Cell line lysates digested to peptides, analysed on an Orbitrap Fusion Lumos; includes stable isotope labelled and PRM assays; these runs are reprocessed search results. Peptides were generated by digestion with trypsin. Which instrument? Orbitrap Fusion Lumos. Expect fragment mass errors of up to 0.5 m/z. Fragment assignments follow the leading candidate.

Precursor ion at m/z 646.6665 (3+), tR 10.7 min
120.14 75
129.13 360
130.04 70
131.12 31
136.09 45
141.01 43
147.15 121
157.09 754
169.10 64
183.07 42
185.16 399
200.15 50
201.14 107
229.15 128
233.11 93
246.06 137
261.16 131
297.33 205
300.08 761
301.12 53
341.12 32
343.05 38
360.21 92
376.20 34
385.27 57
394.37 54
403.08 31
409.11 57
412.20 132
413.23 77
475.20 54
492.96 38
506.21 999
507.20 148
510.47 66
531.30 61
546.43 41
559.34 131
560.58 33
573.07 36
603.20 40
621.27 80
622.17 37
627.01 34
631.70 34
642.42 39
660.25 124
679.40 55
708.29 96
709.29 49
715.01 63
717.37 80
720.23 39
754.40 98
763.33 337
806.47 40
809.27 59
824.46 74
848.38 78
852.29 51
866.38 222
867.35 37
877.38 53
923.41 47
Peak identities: Imm-F = 120.14; y1-H2O = 129.13; Imm-Y = 136.09; y1 = 147.15; a2 = 157.09; b2 = 185.16; y2-NH3 = 229.15; y2 = 246.06; b3 = 300.08; y3 = 409.11; y4 = 506.21; y4 M+1 = 507.20; y5 = 621.27; y5 M+1 = 622.17; y12^2+ = 679.40; y6 = 708.29; y14-H2O^2+ = 754.40; y14^2+ = 763.33; b8-H2O = 806.47; y7 = 809.27; b8 = 824.46; y8-H2O = 848.38; y8 = 866.38; y8 M+1 = 867.35; y16^2+ = 877.38
Ranking: {"ALDLPAKDFTGTSDPYVK": 0.99}
Theoretical neutral mass: 1936.9782 Da; Intensity explained: 68%; Bonds covered: 13 of 17; Neutral mass: 1936.978 Da; Residues whose order the peaks leave open: A1-L2, P5-A6, K7-D8, F9-T10